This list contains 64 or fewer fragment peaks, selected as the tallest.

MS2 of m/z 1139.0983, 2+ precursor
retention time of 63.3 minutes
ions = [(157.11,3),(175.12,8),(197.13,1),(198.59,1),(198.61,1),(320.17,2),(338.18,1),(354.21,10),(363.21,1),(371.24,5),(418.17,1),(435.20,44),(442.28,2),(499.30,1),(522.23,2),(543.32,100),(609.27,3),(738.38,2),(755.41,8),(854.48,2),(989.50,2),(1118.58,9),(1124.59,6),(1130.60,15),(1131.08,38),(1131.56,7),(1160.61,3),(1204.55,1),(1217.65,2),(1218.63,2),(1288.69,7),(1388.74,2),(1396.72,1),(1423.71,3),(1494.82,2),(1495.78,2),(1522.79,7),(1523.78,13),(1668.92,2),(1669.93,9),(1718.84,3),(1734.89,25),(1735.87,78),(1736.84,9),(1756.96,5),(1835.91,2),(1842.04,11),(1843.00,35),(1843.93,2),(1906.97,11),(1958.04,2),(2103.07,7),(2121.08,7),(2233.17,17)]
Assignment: RYDSSPALVAVTYVPDTAPVR
Chance of being right: 0.99
Formula: C102H161N27O32
Share of listed intensity explained: 60%
Bonds covered: 14 of 20
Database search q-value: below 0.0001
Protein: Twinfilin (SMACR_05307, A0A8S8ZSN1)
Location: 78-98
Species: Sordaria macrospora
Precursor neutral mass: 2276.182 Da
Matched peaks:
157.11  y1-H2O
175.12  y1
197.13  VP internal
320.17  b2
354.21  y3-NH3
371.24  y3
418.17  b3-NH3
435.20  b3
442.28  y4
522.23  b4
543.32  y5
609.27  b5
738.38  y7-NH3
755.41  y7
854.48  y8
989.50  b9
1118.58  y10
1130.60  p-NH3²⁺
1217.65  y11
1288.69  y12
1423.71  b13
1522.79  b14
1668.92  y16
1734.89  b16
1835.91  b17
1843.00  y18
1906.97  b18
1958.04  y19
2103.07  b20
2121.08  y20

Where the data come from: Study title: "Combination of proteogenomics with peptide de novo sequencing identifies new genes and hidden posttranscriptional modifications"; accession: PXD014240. Sample source (organism): Sordaria macrospora. Sample details: strain: R19027 (wild type); genotype: wild type; genome: PRJNA391581; material: mycelium; time: 7 days; medium: BMM liquid medium; method: trypsin digestion, pH 8. The enzyme used for digestion was trypsin.